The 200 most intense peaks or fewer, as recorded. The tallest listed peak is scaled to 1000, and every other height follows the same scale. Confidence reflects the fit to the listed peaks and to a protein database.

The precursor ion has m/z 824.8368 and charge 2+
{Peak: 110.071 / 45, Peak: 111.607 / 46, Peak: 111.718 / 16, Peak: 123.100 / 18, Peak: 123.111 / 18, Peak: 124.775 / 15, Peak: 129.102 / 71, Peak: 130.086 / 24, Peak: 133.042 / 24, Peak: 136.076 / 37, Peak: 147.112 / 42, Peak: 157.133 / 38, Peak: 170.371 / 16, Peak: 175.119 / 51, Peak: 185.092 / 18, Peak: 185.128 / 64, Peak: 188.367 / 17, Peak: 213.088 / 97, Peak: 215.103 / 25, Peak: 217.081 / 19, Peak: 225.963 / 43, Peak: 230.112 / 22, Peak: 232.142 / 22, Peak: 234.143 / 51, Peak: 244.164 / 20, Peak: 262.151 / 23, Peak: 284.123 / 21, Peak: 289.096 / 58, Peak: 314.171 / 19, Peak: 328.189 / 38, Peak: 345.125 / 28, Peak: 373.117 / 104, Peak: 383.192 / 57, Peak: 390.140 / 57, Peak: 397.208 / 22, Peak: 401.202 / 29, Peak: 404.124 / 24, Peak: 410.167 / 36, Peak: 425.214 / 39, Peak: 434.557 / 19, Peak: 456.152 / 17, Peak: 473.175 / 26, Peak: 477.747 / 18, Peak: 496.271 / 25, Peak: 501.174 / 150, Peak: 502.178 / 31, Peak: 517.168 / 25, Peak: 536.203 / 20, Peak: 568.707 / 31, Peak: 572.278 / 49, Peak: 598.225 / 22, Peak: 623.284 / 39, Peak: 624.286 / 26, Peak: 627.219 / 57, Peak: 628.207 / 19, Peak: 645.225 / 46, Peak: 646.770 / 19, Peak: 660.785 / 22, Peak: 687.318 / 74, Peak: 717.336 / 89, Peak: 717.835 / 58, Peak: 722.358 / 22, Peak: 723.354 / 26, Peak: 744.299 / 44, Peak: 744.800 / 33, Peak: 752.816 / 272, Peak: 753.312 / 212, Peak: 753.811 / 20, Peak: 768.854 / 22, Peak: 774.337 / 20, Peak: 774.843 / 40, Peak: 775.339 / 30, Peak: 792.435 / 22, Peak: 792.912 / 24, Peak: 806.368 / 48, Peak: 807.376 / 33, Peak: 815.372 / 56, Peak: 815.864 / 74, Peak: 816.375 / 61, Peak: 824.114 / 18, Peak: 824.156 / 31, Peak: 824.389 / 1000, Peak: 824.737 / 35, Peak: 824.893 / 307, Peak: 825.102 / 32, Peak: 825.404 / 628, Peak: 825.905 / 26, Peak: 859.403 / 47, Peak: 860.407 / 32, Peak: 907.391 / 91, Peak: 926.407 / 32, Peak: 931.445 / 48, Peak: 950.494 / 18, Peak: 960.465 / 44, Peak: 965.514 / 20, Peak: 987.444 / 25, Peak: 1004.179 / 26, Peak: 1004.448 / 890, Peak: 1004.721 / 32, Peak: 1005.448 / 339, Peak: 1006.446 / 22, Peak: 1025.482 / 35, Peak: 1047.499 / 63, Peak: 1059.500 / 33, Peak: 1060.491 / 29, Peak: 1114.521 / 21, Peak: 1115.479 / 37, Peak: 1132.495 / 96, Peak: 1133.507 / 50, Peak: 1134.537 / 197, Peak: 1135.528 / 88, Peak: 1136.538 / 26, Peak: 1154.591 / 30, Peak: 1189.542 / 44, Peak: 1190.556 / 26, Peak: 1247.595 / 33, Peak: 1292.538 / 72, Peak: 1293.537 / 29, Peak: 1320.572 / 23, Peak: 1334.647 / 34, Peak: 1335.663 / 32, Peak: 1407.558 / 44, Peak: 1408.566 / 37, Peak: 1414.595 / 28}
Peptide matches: {"GSPDC[Carbamidomethyl]QPGYDFYSR": "secure"}
Mass error: -2.0 ppm
Intensity explained: 40%
Source protein: Phenazine biosynthesis-like domain-containing protein 1 (PBLD, A0A2U9BCN0)
Position in protein: 203-216
Labelled peaks: 175.119 [y1], 262.151 [y2], 425.214 [y3], 572.278 [y4], 687.318 [y5], 907.391 [y7], 1004.448 [y8], 1132.495 [y9], 1292.538 [y10], 646.770 [y10^2], 1407.558 [y11], 752.816 [y12^2], 517.168 [b5], 645.225 [b6], 1115.479 [y9-NH3], 744.299 [y12-NH3^2], 627.219 [b6-H2O], 628.207 [b6-NH3], 185.092 [int SP], 213.088 [int PD], 289.096 [int C[Carbamidomethyl]Q], 373.117 [int PDC[Carbamidomethyl]], 404.124 [int DC[Carbamidomethyl]Q], 501.174 [int PDC[Carbamidomethyl]Q], 598.225 [int PDC[Carbamidomethyl]QP], 133.042 [imm(C(cam))], 136.076 [imm(Y)], 502.178 [int PDC[Carbamidomethyl]Q+i], 744.800 [y12-NH3^2+i], 753.312 [y12^2+i], 753.811 [y12^2+2i], 1005.448 [y8+i], 1006.446 [y8+2i], 1133.507 [y9+i], 1293.537 [y10+i], 1408.566 [y11+i]

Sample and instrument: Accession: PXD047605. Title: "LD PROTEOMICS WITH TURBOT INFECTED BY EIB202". The specimen is from Scophthalmus maximus. Conditions of this sample: material: liver lipid droplets; time: 48 hours post-injection; treatment: PBS injection (control). Digestion protease: trypsin. Run on Q Exactive HF, fragmented with HCD.